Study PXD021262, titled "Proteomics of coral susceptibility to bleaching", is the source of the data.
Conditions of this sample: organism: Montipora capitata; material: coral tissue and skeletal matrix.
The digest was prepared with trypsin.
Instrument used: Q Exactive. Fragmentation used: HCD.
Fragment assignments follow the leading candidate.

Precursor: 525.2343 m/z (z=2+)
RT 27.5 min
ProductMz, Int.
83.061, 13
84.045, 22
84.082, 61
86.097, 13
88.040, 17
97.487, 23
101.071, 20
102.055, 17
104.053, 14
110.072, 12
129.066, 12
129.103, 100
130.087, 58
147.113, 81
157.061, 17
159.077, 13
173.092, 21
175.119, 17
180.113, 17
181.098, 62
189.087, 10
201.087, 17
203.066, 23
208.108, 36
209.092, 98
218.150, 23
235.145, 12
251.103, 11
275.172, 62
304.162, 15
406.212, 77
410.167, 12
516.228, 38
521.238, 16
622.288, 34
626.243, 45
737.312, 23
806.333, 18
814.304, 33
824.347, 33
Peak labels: y1 +K at 147.113, y2 +A at 218.150, y3 +G at 275.172, y4 +M at 406.212, y5 +D at 521.238, y6 +T at 622.288, y7 +D at 737.312, y8 +S at 824.347, y1-H2O at 129.103, y1-NH3 at 130.087, y8-H2O at 806.333, b2-H2O at 208.108, b2-NH3 at 209.092, b4-H2O at 410.167, b6-H2O at 626.243, b8-H2O at 814.304, a1 at 101.071, precursor-H2O^2 at 516.228, internal-GA at 129.066, internal-SD at 203.066, imm. Q-NH3 at 84.045, imm. K-NH3 at 84.082, imm. D at 88.040, imm. M at 104.053
Assignment: QPSDTDMGAK [confident, 99%]
Mods: none | Molecular formula: C41H68N12O18S | Precursor mass error: +4.3 ppm | Observed mass: 1048.454 Da